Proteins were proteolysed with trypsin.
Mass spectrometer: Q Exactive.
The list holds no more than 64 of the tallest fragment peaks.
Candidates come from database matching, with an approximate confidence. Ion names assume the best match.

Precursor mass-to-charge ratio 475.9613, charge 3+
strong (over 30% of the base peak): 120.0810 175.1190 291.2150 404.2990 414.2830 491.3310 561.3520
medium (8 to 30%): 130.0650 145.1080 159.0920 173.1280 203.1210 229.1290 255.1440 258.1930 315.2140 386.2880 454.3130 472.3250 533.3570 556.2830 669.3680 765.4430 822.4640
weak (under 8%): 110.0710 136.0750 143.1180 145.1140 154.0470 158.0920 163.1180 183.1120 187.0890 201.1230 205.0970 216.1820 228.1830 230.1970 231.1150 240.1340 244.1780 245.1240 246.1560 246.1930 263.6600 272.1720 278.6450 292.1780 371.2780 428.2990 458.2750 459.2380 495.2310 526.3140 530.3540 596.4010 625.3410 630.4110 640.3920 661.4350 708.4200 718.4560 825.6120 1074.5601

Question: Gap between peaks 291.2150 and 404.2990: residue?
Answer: That is a gap of 113.0840, so it matches leucine or isoleucine (L/I) (residue mass 113.0841).

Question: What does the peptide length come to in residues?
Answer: The peptide is 11 residues long.

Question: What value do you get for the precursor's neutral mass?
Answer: The expression (m/z − 1.00728) × 3 evaluates to 1424.862 Da.

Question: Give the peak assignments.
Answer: 291.2150 [y1]; 404.2990 [y2]; 491.3310 [y3]; 661.4350 [y5]; 718.4560 [y6]; 244.1780 [b1]; 315.2140 [b2]; 414.2830 [b3]; 561.3520 [b4]; 708.4200 [b5]; 765.4430 [b6]; 822.4640 [b7]; 216.1820 [a1]; 386.2880 [a3]; 533.3570 [a4]; 173.1280 [internal-LS-CO]; 183.1120 [internal-LS-H2O]; 201.1230 [internal-LS]; 205.0970 [internal-FG]; 120.0810 [Imm-F]; 145.1080 [whole tag]

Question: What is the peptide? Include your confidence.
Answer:
#1 [iTRAQ4plex]-VAVFFGGLSIK[iTRAQ4plex] (confidence 0.99)

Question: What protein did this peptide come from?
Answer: Spliceosome RNA helicase Ddx39b (Ddx39b, Q9Z1N5), residues 145 to 155.

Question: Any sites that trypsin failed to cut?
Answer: Missed cleavages: none.

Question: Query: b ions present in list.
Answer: b1, b2, b3, b4, b5, b6 and b7.